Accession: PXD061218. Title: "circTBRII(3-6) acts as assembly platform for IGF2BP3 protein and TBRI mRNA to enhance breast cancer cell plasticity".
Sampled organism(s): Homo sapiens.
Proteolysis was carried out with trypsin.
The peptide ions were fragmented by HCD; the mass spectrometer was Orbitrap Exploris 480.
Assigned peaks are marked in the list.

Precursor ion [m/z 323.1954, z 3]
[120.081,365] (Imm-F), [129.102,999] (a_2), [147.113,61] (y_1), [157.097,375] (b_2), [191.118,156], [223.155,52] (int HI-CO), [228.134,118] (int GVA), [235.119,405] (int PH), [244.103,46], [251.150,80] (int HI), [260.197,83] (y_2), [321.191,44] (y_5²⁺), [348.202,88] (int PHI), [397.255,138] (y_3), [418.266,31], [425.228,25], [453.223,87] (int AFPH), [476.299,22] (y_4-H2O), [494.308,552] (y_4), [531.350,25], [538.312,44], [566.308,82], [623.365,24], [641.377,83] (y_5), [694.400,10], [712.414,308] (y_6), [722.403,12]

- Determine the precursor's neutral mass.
  966.564 Da; that is (m/z − 1.00728) times 3.

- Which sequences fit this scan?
  - VGVAFPHIK (secure, 99%)

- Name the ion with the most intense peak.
  That's a_2 at m/z 129.102, in other words the first 2 residues (VG), charge 1+, minus CO.

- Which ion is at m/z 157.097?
  For m/z 157.097, the assignment is b_2: the first 2 residues (VG), charge 1+.

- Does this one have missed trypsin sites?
  No.